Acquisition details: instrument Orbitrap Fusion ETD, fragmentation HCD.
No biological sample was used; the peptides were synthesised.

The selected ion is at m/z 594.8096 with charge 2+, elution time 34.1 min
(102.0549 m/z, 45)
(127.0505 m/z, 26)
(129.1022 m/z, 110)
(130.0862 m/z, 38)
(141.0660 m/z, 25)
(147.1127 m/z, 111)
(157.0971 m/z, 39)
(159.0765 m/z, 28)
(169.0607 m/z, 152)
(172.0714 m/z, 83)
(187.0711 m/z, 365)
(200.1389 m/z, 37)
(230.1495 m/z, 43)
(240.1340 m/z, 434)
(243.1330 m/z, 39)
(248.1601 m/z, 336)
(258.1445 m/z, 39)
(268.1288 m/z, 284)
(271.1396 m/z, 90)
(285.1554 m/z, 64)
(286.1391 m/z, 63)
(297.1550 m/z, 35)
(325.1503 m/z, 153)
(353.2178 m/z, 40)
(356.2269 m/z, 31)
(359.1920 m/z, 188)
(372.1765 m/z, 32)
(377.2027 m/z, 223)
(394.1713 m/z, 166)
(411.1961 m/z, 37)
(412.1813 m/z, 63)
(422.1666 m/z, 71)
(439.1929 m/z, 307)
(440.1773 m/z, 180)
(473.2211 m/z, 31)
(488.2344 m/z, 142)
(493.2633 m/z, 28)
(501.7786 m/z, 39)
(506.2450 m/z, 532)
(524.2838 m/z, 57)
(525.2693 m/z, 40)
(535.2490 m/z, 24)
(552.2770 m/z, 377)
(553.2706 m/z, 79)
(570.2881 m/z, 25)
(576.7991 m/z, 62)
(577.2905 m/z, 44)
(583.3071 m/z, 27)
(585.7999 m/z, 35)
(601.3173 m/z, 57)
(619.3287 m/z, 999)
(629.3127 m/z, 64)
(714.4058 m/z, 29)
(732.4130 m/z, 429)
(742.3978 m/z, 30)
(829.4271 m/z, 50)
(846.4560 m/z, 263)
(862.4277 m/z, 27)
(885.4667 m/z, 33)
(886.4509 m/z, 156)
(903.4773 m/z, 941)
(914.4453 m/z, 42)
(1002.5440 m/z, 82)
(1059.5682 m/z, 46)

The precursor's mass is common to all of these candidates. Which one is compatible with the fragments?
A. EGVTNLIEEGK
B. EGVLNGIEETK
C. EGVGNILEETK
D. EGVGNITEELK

C: EGVGNILEETK.

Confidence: 99%
Assignments: y1 at 147.1127; y2 at 248.1601; y3 at 377.2027; y4 at 506.2450; y5 at 619.3287; y6 at 732.4130; y7 at 846.4560; y8 at 903.4773; y9 at 1002.5440; y9 2+ at 501.7786; y10 at 1059.5682; b2 at 187.0711; b3 at 286.1391; b6 at 570.2881; y1-H2O at 129.1022; y1-NH3 at 130.0862; y2-H2O at 230.1495; y3-H2O at 359.1920; y4-H2O at 488.2344; y5-H2O at 601.3173; y6-H2O at 714.4058; y7-NH3 at 829.4271; y8-H2O at 885.4667; y8-NH3 at 886.4509; y9-NH3 2+ at 493.2633; b2-H2O at 169.0607; b3-H2O at 268.1288; b4-H2O at 325.1503; b5-H2O at 439.1929; b5-NH3 at 440.1773; b6-H2O at 552.2770; a1 at 102.0549; a2 at 159.0765; a3 at 258.1445; prec-H2O 2+ at 585.7999; int(GV) at 157.0971; int(GN) at 172.0714; int(LE) at 243.1330; int(VGN) at 271.1396; int(GNI) at 285.1554; int(LEE) at 372.1765; int(LEET) at 473.2211; b6-H2O isotope at 553.2706